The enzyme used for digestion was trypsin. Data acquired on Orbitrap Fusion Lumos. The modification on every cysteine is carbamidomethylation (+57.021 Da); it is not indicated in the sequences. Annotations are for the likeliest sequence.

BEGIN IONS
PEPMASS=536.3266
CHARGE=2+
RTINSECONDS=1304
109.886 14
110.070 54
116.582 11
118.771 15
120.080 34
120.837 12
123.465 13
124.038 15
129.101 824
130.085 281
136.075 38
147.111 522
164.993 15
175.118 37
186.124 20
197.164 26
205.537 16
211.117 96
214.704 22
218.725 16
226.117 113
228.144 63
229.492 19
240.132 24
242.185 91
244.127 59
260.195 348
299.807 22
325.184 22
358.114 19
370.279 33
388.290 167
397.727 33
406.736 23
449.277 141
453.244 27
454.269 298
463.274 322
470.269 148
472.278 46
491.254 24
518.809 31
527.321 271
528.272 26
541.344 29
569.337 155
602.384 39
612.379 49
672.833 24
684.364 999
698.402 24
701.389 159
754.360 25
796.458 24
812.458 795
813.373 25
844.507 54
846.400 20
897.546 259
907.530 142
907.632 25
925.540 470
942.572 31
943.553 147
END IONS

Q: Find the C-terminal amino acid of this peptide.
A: Lysine [K].

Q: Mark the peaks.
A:
129.101  y1-H2O
130.085  y1-NH3
147.111  y1
211.117  b2-NH3
228.144  b2
242.185  y2-H2O
244.127  internal-DK
260.195  y2
370.279  y3-H2O
388.290  y3
397.727  b7-H2O 2+
406.736  b7 2+
453.244  b4-NH3
454.269  b8-H2O 2+
463.274  b8 2+
470.269  b4
527.321  precursor-H2O 2+
541.344  a5
569.337  b5
602.384  y5
684.364  b6
812.458  b7
844.507  y7
897.546  a8
907.530  b8-H2O
925.540  b8

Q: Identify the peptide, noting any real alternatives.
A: ARLEVDKLK
P(correct): 99%

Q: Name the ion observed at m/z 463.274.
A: That's b8 2+ at m/z 463.274, in other words the first 8 residues (ARLEVDKL), charge 2+.

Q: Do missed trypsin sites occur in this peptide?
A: 2; cleavage was missed after R2 and K7.

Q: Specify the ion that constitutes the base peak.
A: m/z 684.364 is b6: the first 6 residues (ARLEVD), charge 1+.